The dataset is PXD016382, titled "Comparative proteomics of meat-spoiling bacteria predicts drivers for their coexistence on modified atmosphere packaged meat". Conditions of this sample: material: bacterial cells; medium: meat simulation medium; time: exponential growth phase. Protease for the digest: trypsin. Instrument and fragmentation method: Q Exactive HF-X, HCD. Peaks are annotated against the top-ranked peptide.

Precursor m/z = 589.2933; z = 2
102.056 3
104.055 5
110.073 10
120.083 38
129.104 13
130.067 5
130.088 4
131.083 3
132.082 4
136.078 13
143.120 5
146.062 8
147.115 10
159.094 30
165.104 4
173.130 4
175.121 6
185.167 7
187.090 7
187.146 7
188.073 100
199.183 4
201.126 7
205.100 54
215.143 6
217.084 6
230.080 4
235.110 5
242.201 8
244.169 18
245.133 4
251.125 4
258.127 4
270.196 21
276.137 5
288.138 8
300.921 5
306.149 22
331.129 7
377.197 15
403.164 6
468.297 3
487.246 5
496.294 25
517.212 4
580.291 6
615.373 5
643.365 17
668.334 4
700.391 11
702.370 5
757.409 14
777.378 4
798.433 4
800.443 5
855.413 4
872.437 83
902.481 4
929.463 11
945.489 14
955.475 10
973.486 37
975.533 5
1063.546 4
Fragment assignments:
ion	m/z
y1+	205.100
y2+	306.149
b2+	270.196
b4+	496.294
b5+	643.365
b6+	700.391
b7+	757.409
b8+	872.437
b9+	973.486
b9++	487.246
y1-H2O+	187.090
y2-H2O+	288.138
y3-H2O+	403.164
y5-H2O+	517.212
b8-NH3+	855.413
b9-H2O+	955.475
a2+	242.201
a4+	468.297
a5+	615.373
a9+	945.489
precursor-H2O++	580.291
internal-DT	217.084
internal-GGD	230.080
internal-GGDT	331.129
imm. E	102.056
imm. F	120.083
imm. W	159.094
Sequences that fit:
#1 RLPEFGGDTW, secure
Monoisotopic mass: 1176.5564 Da | Error: +13.3 ppm | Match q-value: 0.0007 | Protein: LacI family DNA-binding transcriptional regulator (C122C_0556, A0A9Q3SY23) | Residues: 322-331 | Protein's organism: Leuconostoc gasicomitatum | Measured neutral mass: 1176.572 Da | Cleavage: one end was not made by the enzyme | Residues whose order the peaks leave open: R1-L2, P3-E4